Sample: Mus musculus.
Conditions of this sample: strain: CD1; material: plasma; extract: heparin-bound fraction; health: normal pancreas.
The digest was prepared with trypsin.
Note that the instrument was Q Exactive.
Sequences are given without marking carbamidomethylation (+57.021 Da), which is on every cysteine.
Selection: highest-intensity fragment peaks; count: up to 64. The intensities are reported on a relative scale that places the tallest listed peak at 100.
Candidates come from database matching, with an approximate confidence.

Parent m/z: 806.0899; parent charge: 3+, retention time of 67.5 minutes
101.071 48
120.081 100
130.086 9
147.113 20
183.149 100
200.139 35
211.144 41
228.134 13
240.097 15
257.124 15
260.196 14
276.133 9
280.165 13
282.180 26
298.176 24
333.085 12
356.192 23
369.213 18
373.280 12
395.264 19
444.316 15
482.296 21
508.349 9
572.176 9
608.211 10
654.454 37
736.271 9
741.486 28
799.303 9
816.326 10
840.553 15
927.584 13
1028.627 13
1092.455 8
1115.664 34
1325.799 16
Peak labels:
147.113	y1
260.196	y2
373.280	y3
444.316	y4
654.454	y6
741.486	y7
840.553	y8
927.584	y9
1028.627	y10
1115.664	y11
1325.799	y13
228.134	b2
356.192	b3
816.326	b7
130.086	y1-NH3
799.303	b7-NH3
200.139	a2
183.149	internal PI-CO
211.144	internal PI
257.124	internal QQ
276.133	internal FQ
280.165	internal PIS-H2O
282.180	internal PLA
298.176	internal PIS
333.085	internal CDG
369.213	internal SPLA
395.264	internal PLAL
508.349	internal PLALI
101.071	immonium Q
120.081	immonium F
Sequences that fit:
1. NLQQCDGFQPISTSVSPLALIK - 99%
Modified residues: only the fixed ones
Molecular formula: C106H174N28O34S
Explained intensity: 91%
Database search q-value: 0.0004
Taxon: Mus musculus
Neutral mass: 2415.248 Da
Residues whose order the peaks leave open: N1-L2, Q4-G7, F8-Q9, P10-I11, P17-L18